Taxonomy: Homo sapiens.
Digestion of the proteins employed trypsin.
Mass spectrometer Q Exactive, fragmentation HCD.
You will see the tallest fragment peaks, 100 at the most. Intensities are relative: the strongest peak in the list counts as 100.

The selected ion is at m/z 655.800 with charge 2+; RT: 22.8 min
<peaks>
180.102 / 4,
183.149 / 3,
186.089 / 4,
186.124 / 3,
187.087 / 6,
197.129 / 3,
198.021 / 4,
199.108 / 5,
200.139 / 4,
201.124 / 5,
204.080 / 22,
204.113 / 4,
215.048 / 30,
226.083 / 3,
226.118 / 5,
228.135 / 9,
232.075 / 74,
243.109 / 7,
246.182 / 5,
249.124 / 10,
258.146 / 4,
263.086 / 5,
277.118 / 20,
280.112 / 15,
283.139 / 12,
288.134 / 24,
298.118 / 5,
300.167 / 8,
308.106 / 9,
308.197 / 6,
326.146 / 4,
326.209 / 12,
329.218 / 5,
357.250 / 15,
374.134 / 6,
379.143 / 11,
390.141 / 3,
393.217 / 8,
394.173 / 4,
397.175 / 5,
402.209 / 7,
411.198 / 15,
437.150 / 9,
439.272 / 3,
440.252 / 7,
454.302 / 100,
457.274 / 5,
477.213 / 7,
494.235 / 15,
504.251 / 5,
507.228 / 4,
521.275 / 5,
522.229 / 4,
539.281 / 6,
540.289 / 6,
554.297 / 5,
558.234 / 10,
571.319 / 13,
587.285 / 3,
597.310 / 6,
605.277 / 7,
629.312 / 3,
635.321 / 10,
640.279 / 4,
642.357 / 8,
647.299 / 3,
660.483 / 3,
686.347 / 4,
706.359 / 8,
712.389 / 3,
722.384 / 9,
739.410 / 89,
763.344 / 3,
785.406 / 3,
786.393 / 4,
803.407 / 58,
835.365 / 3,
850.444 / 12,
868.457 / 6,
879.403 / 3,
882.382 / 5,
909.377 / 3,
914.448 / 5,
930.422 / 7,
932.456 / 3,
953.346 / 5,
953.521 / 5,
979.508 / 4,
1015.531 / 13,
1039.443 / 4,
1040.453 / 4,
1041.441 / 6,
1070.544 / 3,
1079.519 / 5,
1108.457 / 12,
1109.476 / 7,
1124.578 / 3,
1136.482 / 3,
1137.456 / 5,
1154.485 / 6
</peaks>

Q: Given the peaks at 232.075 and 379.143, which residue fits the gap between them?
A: Observed 147.068, residue mass 147.068, matched to phenylalanine (F).

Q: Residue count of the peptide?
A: 11 residues.

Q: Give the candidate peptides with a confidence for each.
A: AC[+57.0215]FEPANQM[+15.9949]VK (secure, 99%)

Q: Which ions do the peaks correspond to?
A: 739.41 = y7-CH4SO | 232.08 = b2 | 803.41 = y7 | 204.08 = a2 | 411.20 = internal PANQ | 571.32 = y5-CH4SO | 283.14 = internal PAN | 379.14 = b3 | 558.23 = internal PANQM[+15.9949] | 635.32 = y5 | 437.15 = internal C[+57.0215]FE | 706.36 = y6 | 642.36 = y6-CH4SO | 393.22 = y3 | 402.21 = y7++ | 868.46 = y8-CH4SO | 521.28 = y4 | 1079.52 = y9 | 914.45 = y8-H2O | 329.22 = y3-CH4SO | 457.27 = y4-CH4SO | 246.18 = y2 | 504.25 = y4-NH3 | 786.39 = y7-NH3 | 932.46 = y8

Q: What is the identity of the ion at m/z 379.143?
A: m/z 379.143 = b3; the first 3 residues (ACF), charge 1+.

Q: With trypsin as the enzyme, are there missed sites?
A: None were missed.